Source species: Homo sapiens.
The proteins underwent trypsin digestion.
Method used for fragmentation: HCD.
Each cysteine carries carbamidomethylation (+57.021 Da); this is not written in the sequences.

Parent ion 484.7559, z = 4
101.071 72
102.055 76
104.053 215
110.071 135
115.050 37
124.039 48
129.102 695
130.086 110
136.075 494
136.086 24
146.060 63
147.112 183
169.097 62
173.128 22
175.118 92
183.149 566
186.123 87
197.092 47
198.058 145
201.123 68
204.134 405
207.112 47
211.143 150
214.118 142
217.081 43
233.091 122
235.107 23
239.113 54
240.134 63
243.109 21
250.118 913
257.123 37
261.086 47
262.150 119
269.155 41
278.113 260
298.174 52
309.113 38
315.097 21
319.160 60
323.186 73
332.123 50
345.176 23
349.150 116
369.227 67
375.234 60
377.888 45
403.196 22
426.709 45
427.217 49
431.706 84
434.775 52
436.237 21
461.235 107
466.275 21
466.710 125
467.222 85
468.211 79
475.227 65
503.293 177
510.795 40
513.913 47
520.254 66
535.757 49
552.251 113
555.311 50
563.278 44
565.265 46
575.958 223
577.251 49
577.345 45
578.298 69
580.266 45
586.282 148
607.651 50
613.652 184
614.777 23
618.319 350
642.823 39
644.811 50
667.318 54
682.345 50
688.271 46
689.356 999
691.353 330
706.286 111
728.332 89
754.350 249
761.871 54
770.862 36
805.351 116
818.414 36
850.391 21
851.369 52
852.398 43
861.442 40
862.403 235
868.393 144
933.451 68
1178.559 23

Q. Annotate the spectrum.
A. 147.112 is y1; 204.134 is y2; 319.160 is y3; 706.286 is y6; 805.351 is y7; 933.451 is y8; 535.757 is y9^2; 586.282 is y10^2; 642.823 is y11^2; 691.353 is y12^2; 461.235 is y12^3; 575.958 is y15^3; 613.652 is y16^3; 211.143 is b2; 298.174 is b3; 427.217 is b4; 555.311 is b5; 377.888 is b10^3; 578.298 is b15^3; 129.102 is y1-H2O; 130.086 is y1-NH3; 186.123 is y2-H2O; 688.271 is y6-H2O; 682.345 is y12-H2O^2; 269.155 is b5-H2O^2; 183.149 is a2; 345.176 is SEK internal; 466.275 is THKV internal; 577.345 is PITHK internal; 102.055 is immonium E; 110.071 is immonium H

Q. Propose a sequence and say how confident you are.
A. PLSEKPITHKVEEEDGK [0.99]

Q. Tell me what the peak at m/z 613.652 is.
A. What appears at m/z 613.652 is y16^3, namely the last 16 residues (LSEKPITHKVEEEDGK), charge 3+.

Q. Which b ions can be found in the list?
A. b2, b3, b4, b5, b10 and b15.